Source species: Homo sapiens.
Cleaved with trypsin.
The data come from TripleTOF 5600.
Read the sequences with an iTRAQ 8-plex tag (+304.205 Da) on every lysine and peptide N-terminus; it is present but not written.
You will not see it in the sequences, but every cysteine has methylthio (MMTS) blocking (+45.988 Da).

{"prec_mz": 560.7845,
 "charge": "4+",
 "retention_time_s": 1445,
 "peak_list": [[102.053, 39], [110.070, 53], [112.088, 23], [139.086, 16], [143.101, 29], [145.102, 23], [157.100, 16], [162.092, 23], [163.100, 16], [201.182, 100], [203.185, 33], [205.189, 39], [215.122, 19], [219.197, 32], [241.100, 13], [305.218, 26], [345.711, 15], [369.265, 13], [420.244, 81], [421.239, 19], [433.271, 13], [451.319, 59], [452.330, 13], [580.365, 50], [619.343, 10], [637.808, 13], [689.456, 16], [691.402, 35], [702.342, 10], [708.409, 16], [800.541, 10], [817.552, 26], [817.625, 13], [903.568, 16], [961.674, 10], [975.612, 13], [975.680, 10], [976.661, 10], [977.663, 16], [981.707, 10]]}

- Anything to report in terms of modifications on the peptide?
  None.

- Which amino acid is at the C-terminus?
  Lysine (K).

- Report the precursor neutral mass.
  The neutral mass is 2239.109 Da, from (m/z − 1.00728) × 4.

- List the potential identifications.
  1. DQHFRGDNEEQEK, firm

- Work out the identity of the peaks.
  451.319 y1+, 580.365 y2+, 708.409 y3+, 420.244 b1+, 637.808 b8++, 702.342 b9++, 691.402 y3-NH3+, 345.711 y3-H2O++, 110.070 imm(H), 112.088 imm(R-NH3)

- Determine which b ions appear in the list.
  b1, b8 and b9.

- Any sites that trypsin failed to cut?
  The peptide has 1, after R5.

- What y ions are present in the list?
  y1, y2 and y3.